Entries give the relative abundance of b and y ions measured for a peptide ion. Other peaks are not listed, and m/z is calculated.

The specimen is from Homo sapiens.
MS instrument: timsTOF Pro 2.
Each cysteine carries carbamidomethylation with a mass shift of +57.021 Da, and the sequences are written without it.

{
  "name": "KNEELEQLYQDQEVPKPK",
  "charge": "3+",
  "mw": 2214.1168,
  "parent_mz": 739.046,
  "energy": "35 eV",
  "Mz": [244.17, 372.19, 372.26, 436.21, 469.31, 501.23, 534.79, 568.38, 574.29, 614.31, 616.32, 672.86, 695.83, 697.42, 736.89, 743.36, 759.86, 825.48, 857.95, 871.42, 873.91, 922.48, 940.51, 984.50, 986.49, 987.00, 1044.02, 1068.57, 1147.56, 1231.63, 1390.65, 1472.77, 1647.75],
  "intensity": [225, 338, 269, 346, 999, 178, 332, 178, 258, 538, 527, 233, 354, 184, 296, 258, 307, 200, 151, 565, 346, 209, 392, 922, 162, 335, 112, 195, 230, 159, 206, 211, 88],
  "annotation": ["y2", "b3", "y3", "b7²⁺", "y4", "b4", "y9²⁺", "y5", "b9²⁺", "b5", "y10²⁺", "y11²⁺", "b11²⁺", "y6", "y12²⁺", "b6", "b12²⁺", "y7", "y14²⁺", "b7", "b14²⁺", "y15²⁺", "y8", "b8", "b16²⁺", "y16²⁺", "y17²⁺", "y9", "b9", "y10", "b11", "y12", "b13"]
}

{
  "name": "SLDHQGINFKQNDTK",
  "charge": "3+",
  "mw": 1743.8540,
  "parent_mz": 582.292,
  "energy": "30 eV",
  "Mz": [248.16, 316.15, 367.20, 453.21, 497.75, 581.27, 582.80, 605.29, 638.29, 646.83, 715.36, 733.38, 749.36, 751.37, 772.88, 829.42, 865.42, 880.45, 1012.48, 1140.58, 1164.60],
  "intensity": [455, 376, 783, 240, 482, 133, 999, 44, 325, 363, 38, 130, 476, 424, 356, 291, 116, 332, 154, 34, 181],
  "annotation": ["y2", "b3", "y6²⁺", "b4", "y8²⁺", "b5", "y10²⁺", "y5", "b6", "y11²⁺", "y12²⁺", "y6", "b13²⁺", "b7", "y13²⁺", "y14²⁺", "b8", "y7", "b9", "b10", "y10"]
}

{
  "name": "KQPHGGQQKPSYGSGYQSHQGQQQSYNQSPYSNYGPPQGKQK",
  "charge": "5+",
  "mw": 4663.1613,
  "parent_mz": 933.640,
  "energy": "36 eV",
  "Mz": [733.37, 775.88, 782.45, 839.47, 861.43, 1242.58, 1306.61],
  "intensity": [836, 979, 642, 999, 724, 826, 683],
  "annotation": ["b7", "y14²⁺", "y7", "y8", "b8", "y22²⁺", "y23²⁺"]
}

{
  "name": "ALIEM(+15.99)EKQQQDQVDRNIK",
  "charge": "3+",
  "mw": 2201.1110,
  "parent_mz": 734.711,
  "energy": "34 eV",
  "Mz": [298.21, 436.75, 494.26, 530.34, 608.31, 622.32, 645.37, 665.82, 686.35, 703.33, 744.44, 750.40, 814.92, 831.43, 836.90, 872.49, 888.44, 952.96, 959.49, 971.97, 987.52, 1009.50, 1028.51, 1087.55, 1115.58, 1371.70],
  "intensity": [145, 999, 600, 512, 619, 721, 436, 670, 771, 461, 607, 689, 866, 145, 632, 544, 557, 329, 411, 436, 417, 411, 512, 449, 594, 651],
  "annotation": ["b3", "y7²⁺", "y8²⁺", "y4", "b10²⁺", "y10²⁺", "y5", "b11²⁺", "y11²⁺", "b6", "y6", "y12²⁺", "y13²⁺", "b7", "b14²⁺", "y7", "y14²⁺", "y15²⁺", "b8", "b16²⁺", "y8", "y16²⁺", "b17²⁺", "b9", "y9", "y11"]
}